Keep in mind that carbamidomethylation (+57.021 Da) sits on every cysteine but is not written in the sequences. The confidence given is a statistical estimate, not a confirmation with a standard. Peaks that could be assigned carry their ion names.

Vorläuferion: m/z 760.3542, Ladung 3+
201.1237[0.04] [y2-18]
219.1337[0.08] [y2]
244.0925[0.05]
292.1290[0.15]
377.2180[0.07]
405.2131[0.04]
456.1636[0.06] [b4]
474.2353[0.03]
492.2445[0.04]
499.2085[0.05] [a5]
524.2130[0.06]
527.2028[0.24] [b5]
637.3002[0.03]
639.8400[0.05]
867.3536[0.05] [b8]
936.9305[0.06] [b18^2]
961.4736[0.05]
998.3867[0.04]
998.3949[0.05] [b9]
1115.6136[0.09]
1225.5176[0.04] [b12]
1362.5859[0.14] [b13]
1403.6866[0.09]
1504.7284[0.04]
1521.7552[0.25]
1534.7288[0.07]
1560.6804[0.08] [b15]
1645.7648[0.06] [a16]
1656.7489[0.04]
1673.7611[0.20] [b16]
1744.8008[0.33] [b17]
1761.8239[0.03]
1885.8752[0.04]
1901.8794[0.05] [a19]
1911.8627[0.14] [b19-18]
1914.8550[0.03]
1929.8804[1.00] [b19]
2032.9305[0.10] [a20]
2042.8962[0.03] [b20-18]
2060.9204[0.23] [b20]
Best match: CGTHAPGWMVGAHPTLAQGMVT
Match probability: 0.99
Other contenders: none
Mass error: -1.7 ppm
Neutral mass: 2278.041 Da
Cleavage: one end was not made by the enzyme
Stretches of unproven order: C1-H4, P6-W8, V10-A12, P14-T15, V21-T22

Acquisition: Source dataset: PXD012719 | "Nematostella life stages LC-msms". The biological material was derived from Nematostella vectensis. The digesting enzyme was trypsin. The experiment used Q Exactive as its mass spectrometer. Fragment peaks have been charge-reduced to 1+ wherever their charge could be determined.